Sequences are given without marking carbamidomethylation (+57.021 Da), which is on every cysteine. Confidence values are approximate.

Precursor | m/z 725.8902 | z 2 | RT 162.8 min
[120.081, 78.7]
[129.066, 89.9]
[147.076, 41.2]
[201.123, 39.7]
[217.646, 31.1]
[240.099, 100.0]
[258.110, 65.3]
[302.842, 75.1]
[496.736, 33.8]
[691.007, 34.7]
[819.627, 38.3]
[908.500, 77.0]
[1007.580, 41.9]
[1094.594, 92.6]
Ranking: {"EQVSVALMFLTGR": "90%"}
Modified residues: none
Elemental formula: C64H107N17O19S
Precursor mass error: +0.6 ppm
Share of listed intensity explained: 54%
Protein match: Aerobic respiration control protein ArcA (arcA, B4EY55)
Species: Proteus mirabilis
Stretches of unproven order: E1-Q2, A6-R13
Assigned peaks:
120.081,imm F
240.099,b2-18
258.110,b2
908.500,y8
1007.580,y9
1094.594,y10

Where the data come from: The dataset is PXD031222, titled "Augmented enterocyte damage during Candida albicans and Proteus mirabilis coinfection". The study covers Candida albicans and Proteus mirabilis HI4320. The digestion used trypsin. The instrument in this experiment was Q Exactive HF.